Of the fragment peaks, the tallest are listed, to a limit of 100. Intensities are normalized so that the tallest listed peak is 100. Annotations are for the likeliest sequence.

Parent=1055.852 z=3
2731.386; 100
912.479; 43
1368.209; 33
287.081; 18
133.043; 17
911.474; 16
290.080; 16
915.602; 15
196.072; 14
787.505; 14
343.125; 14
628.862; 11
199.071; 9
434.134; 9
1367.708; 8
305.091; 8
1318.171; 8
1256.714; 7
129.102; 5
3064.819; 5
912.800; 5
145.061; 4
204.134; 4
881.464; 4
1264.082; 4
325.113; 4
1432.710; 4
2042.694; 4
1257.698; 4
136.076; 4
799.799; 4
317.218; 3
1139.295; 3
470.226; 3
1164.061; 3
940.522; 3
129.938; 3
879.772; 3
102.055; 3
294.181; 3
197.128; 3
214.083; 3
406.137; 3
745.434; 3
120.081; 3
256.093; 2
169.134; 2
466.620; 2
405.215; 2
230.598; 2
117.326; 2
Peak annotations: 204.134 y2; 317.218 y3; 787.505 y7; 915.602 y8; 1256.714 y11; 628.862 y11^2+; 1318.171 y23^2+; 145.061 b2; 305.091 b3; 434.134 b4; 129.102 y1-18; 287.081 b3-18; 406.137 a4; 294.181 internal PPV; 470.226 internal PEDK; 102.055 imm. E; 120.081 imm. F; 133.043 imm. C(cam); 136.076 imm. Y
Best match: GSC(+57.02)EPPVLMEITYC(+57.02)GTNPEDKPILFLGK (prob. 90%)
Molecular formula: C140H221N33O44S3; Calculated monoisotopic mass: 3164.5232 Da; Species: Drosophila melanogaster; Measured neutral mass: 3164.534 Da; Stretches of unproven order: G1-S2, P6-N17, P18-D20, P22-F25, G27-K28

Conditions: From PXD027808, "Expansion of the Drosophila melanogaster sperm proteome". The biological material was derived from Drosophila melanogaster. Proteins were subjected to digestion with trypsin. Instrument = Q Exactive.